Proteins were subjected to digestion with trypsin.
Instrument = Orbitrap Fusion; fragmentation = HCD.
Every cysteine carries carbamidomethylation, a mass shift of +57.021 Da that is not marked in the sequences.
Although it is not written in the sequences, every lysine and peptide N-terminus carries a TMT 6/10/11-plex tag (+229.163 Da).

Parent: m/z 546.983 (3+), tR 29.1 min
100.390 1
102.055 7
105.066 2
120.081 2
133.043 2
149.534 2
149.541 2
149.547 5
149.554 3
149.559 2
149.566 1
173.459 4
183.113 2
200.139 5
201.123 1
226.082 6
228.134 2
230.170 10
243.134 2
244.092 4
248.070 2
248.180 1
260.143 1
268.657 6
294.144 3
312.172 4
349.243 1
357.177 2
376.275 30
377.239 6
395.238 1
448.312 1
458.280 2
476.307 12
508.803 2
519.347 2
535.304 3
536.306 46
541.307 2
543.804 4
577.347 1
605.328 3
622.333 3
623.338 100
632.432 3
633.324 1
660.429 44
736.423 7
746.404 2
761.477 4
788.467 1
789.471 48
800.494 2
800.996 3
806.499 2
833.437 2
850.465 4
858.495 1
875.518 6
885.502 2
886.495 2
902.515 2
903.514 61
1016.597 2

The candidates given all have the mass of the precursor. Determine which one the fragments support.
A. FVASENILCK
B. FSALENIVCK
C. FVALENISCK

Answer: C

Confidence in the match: confident, 99%
Matched peaks:
  102.06 imm. E
  120.08 imm. F
  133.04 imm. C(cam)
  183.11 internal IS-H2O
  200.14 internal NI-CO
  201.12 internal IS
  226.08 internal EN-H2O
  228.13 internal NI
  230.17 intact tag
  243.13 internal LE
  244.09 internal EN
  248.07 internal SC
  260.14 y2-NH3(2+)
  268.66 y2(2+)
  312.17 y3(2+)
  349.24 a1
  357.18 internal LEN
  376.28 y1
  377.24 b1
  448.31 a2
  476.31 b2
  519.35 a3
  536.31 y2
  541.31 prec-NH3(3+)
  605.33 y3-H2O
  623.34 y3
  632.43 a4
  660.43 b4
  736.42 y4
  761.48 a5
  789.47 b5
  833.44 y5-NH3
  850.47 y5
  875.52 a6
  885.50 b6-H2O
  886.50 b6-NH3
  903.51 b6
  1016.60 b7